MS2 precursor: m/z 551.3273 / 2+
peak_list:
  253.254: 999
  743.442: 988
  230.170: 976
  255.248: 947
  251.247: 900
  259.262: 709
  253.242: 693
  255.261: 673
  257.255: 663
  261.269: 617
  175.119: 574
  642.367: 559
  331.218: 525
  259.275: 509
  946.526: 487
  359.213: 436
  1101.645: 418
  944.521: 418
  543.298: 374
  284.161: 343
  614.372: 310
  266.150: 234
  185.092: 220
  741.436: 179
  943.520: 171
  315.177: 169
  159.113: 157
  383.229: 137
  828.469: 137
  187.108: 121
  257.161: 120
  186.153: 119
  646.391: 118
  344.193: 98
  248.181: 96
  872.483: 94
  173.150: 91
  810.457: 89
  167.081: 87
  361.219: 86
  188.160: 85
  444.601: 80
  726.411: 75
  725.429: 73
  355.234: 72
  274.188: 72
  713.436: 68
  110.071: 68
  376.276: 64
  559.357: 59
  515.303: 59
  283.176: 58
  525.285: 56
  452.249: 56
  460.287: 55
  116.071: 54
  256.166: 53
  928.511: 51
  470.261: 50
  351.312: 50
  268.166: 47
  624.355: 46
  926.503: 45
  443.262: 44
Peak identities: 175.119 [y1 +R], 274.188 [y2 +V], 361.219 [y3 +S], 460.287 [y4 +V], 559.357 [y5 +V], 646.391 [y6 +S], 743.442 [y7 +P], 359.213 [b1 +[TMT6plex]-E], 543.298 [b3 +PS], 642.367 [b4 +V], 741.436 [b5 +V], 828.469 [b6 +S], 257.161 [y2-NH3], 344.193 [y3-NH3], 443.262 [y4-NH3], 725.429 [y7-H2O], 726.411 [y7-NH3], 525.285 [b3-H2O], 624.355 [b4-H2O], 810.457 [b6-H2O], 331.218 [a1], 515.303 [a3], 614.372 [a4], 713.436 [a5], 1101.645 [precursor], 266.150 [int(PSV-H2O)], 284.161 [int(PSV)], 383.229 [int(PSVV)], 470.261 [int(PSVVS)], 230.170 [intact tag]
Rank 1: [TMT6plex]-EPSVVSVR [99%]
Chemical formula: C45[13C]4H85N12[15N]O15; Calculated monoisotopic mass: 1100.6393 Da; Share of listed intensity explained: 43%; Backbone bonds with an ion: 7 of 7; Protein's organism: Mytilus galloprovincialis; Measured neutral mass: 1100.640 Da; Order not fixed by the main ion series: none

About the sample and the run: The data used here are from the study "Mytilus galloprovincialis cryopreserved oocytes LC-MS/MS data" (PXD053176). The sample material stems from Mytilus galloprovincialis. Experimental condition: material: oocytes; multiplexed conditions: seawater control, DMSO 1.5 M, ethylene glycol 1.5 M, each cryoprotectant with flash freezing or monitored slow freezing; fraction: 5. Proteins were cut into peptides with trypsin. Measurements were performed with LTQ Orbitrap Elite as the instrument.